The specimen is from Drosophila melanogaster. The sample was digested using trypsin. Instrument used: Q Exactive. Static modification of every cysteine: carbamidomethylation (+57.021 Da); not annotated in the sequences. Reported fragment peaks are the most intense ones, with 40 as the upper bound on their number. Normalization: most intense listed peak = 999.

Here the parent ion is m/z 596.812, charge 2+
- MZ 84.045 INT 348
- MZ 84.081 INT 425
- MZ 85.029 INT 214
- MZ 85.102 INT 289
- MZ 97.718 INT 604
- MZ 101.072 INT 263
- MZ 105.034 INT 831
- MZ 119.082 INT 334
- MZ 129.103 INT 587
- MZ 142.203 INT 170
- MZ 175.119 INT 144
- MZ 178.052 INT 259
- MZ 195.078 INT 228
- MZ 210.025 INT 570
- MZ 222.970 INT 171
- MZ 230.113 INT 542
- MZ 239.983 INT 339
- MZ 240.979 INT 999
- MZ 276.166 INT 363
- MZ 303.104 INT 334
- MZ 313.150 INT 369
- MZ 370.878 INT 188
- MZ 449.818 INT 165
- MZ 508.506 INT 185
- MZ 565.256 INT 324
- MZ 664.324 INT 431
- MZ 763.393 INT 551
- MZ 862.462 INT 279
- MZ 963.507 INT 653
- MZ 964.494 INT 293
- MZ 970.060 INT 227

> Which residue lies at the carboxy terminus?
The residue is arginine (R).

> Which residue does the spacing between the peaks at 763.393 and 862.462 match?
Between the peaks lies a gap of 99.069, matching valine (V), for which the residue mass is 99.068.

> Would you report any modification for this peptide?
None.

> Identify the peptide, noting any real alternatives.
{"TQTVVVSSDTR": 0.99}

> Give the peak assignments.
84.045  imm. Q-NH3
101.072  imm. Q
175.119  y1
230.113  b2
276.166  y2
313.150  b3-H2O
565.256  y5
664.324  y6
763.393  y7
862.462  y8
963.507  y9

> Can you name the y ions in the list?
y1, y2, y5, y6, y7, y8 and y9.

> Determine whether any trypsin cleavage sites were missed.
There are none.

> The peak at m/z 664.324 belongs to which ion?
Peak at m/z 664.324, assigned y6: the last 6 residues (VSSDTR), charge 1+.